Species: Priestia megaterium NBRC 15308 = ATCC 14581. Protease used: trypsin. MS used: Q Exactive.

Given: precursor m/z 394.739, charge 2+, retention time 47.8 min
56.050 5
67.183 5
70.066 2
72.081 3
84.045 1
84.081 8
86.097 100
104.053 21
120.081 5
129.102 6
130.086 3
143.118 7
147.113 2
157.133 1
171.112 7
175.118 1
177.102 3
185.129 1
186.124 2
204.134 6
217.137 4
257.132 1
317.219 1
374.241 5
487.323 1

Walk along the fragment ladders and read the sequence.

The precursor, m/z 394.739 with charge state 2+, has neutral mass 787.463 Da.

Stepping through the y ions from the C-terminus, beginning from water plus a proton (19.018):
y1 147.113: +128.095 = K
y2 204.134: +57.021 = G
y3 317.219: +113.085 = L/I
y4 374.241: +57.022 = G
y5 487.323: +113.082 = L/I
Gap between the last y ion and the whole peptide (MH+): 301.15 = a gap (residues unknown)

Result: <301.15>LGLGK, incomplete where a mass is shown. Leu and Ile weigh the same, so both are written L.

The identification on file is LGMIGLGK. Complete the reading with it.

The gap of 301.15 is LGM, calculated 301.146.
Its calculated mass is 787.463 Da, and the precursor gives 787.463.

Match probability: 99%
Interpreted peaks:
ion	m/z
immonium K-17	84.08
immonium L/I	86.10
immonium M	104.05
y1-18	129.10
y1-17	130.09
a2	143.12
y1	147.11
b2	171.11
y2-18	186.12
y2	204.13
y3	317.22
y4	374.24
y5	487.32